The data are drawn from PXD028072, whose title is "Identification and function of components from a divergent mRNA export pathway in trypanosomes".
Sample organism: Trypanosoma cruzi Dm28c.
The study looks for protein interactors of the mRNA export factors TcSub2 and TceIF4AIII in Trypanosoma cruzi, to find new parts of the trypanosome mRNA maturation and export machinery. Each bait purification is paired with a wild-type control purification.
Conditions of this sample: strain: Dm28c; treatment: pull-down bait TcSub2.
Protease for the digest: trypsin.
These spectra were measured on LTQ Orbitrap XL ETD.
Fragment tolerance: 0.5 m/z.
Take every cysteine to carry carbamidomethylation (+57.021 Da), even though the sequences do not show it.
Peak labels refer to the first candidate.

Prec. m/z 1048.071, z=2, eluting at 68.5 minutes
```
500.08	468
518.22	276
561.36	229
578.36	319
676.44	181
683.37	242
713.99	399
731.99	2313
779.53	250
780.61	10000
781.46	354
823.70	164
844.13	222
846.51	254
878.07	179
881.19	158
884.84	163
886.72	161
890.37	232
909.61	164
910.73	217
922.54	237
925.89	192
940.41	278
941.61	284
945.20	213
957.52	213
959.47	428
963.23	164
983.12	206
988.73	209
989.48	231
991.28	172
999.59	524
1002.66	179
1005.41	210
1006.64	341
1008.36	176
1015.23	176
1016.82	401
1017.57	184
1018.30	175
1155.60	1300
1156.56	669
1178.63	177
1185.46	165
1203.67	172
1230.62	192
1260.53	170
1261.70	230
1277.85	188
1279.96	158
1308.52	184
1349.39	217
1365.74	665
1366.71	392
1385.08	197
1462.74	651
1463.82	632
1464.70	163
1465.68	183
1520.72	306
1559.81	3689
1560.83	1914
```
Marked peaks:
518.22 b5-H2O
561.36 y5
578.36 y11^2+
683.37 y13^2+
731.99 y14^2+
780.61 y15^2+
846.51 y8
922.54 b9-H2O
940.41 b9
959.47 y9
1155.60 y11
1156.56 y11 isotope
1365.74 y13
1366.71 y13 isotope
1462.74 y14
1463.82 y14 isotope
1559.81 y15
1560.83 y15 isotope
ID: FGTTEPPPLPVLAVDEATLK (0.90)
Mods: none | Matched intensity: 70% | Bond coverage: 7 of 19 | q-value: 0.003 | Protein match: Uncharacterized protein (C4B63_22g183, A0A2V2VIN4) | Protein positions: 108-127 | Taxon: Trypanosoma cruzi | Order taken from the database: F1-E5, P8-L9, P10-V11, A13-D15, E16-K20